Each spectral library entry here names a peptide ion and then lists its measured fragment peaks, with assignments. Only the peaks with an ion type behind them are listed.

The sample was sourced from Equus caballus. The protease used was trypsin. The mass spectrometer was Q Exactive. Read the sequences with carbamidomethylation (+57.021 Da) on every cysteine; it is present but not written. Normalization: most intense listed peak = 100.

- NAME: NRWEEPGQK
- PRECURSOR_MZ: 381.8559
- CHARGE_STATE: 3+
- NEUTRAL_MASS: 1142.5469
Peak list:
130.086 / 43 [y1-NH3+]
147.113 / 51 [y1+]
155.081 / 23 [internal-PG]
159.092 / 38 [immonium W]
186.087 / 19 [internal-GQ]
254.125 / 68 [b2-NH3+]
257.161 / 21 [y2-H2O+]
258.144 / 38 [y2-NH3+]
271.151 / 67 [b2+]
275.171 / 12 [y2+]
283.140 / 52 [internal-PGQ]
315.165 / 16 [y3-NH3+]
332.192 / 60 [y3+]
429.246 / 100 [y4+]
457.225 / 17 [b3+]
558.278 / 40 [a4+]
586.273 / 67 [b4+]
687.321 / 15 [a5+]
715.316 / 13 [b5+]
//
Estimated confidence: confident, 99%